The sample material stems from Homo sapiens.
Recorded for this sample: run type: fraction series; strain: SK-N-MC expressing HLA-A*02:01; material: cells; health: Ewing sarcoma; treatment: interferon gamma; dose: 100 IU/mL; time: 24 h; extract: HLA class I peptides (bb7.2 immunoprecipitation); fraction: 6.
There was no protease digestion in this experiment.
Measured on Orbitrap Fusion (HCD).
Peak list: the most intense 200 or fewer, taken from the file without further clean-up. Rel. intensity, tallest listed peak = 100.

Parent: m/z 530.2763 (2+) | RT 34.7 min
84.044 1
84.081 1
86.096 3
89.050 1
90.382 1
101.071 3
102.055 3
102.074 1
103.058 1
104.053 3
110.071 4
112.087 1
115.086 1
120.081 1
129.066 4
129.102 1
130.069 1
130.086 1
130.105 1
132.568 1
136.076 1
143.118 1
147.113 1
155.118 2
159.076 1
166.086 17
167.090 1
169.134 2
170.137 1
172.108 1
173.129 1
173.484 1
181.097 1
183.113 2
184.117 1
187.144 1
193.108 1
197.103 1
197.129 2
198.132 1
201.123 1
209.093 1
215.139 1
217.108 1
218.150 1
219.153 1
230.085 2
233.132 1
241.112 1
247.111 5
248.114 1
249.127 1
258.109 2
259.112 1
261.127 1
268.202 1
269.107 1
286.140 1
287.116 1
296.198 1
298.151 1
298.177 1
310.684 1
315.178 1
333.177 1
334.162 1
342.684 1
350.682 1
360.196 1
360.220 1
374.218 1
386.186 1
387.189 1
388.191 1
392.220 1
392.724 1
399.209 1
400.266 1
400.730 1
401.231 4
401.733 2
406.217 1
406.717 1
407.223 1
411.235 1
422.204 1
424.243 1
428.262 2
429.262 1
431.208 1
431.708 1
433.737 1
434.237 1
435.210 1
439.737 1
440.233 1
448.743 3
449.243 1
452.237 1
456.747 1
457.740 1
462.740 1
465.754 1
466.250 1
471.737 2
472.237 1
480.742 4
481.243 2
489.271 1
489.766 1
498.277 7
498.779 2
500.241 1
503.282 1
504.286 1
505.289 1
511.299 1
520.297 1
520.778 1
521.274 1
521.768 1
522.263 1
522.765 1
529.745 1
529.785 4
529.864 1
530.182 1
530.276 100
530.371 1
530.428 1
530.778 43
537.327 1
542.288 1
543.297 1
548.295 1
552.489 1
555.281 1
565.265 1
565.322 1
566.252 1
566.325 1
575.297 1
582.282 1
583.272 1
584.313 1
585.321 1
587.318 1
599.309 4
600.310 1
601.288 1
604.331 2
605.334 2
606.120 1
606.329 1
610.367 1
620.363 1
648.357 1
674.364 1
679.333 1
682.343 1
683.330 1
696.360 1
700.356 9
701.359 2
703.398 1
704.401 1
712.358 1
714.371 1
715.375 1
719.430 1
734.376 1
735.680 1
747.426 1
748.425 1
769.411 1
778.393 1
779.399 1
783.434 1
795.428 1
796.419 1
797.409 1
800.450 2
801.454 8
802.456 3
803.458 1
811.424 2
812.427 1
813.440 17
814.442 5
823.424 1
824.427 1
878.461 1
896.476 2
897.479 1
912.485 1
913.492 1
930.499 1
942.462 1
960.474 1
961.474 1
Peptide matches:
* VM[+15.9949]LTGRHMV (prob. 0.99)
Modifications: oxidation on M2
Chemical formula: C44H78N14O12S2
Theoretical neutral mass: 1058.5365 Da
Precursor mass error: +1.5 ppm
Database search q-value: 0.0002
Source protein: Protein yippee-like 5 (YPEL5, P62699)
Position in protein: 60-68
Taxon: Homo sapiens
Order not fixed by the main ion series: none
Assigned peaks: 86.10 is imm(L/I), 104.05 is imm(M), 110.07 is imm(H), 112.09 is imm(R-NH3), 183.11 is b2-CH4SO, 184.12 is b2-CH4SO M+1, 247.11 is b2, 248.11 is b2 M+1, 249.13 is y2, 296.20 is b3-CH4SO, 315.18 is int. TGR, 350.68 is y6^2+, 360.20 is b3, 386.19 is y3, 387.19 is y3 M+1, 388.19 is y3 M+2, 406.22 is b7^2+, 406.72 is b7^2+ M+1, 428.26 is int. LTGR, 429.26 is int. LTGR M+1, 448.74 is y8-CH4SO^2+, 449.24 is y8-CH4SO^2+ M+1, 452.24 is int. TGRH, 471.74 is b8^2+, 472.24 is b8^2+ M+1, 480.74 is y8^2+, 481.24 is y8^2+ M+1, 498.28 is precursor-CH4SO^2+, 498.78 is precursor-CH4SO^2+ M+1, 521.27 is precursor-H2O^2+, 521.77 is precursor-NH3^2+, 530.28 is precursor^2+, 530.78 is precursor^2+ M+1, 542.29 is y4, 582.28 is y5-NH3, 599.31 is y5, 600.31 is y5 M+1, 610.37 is b6-CH4SO, 674.36 is b6, 682.34 is y6-H2O, 683.33 is y6-NH3, 700.36 is y6, 701.36 is y6 M+1, 747.43 is b7-CH4SO, 748.43 is b7-CH4SO M+1, 783.43 is a7, 795.43 is y7-H2O, 796.42 is y7-NH3, 811.42 is b7, 812.43 is b7 M+1, 813.44 is y7, 814.44 is y7 M+1, 878.46 is b8-CH4SO, 896.48 is y8-CH4SO, 897.48 is y8-CH4SO M+1, 942.46 is b8, 960.47 is y8, 961.47 is y8 M+1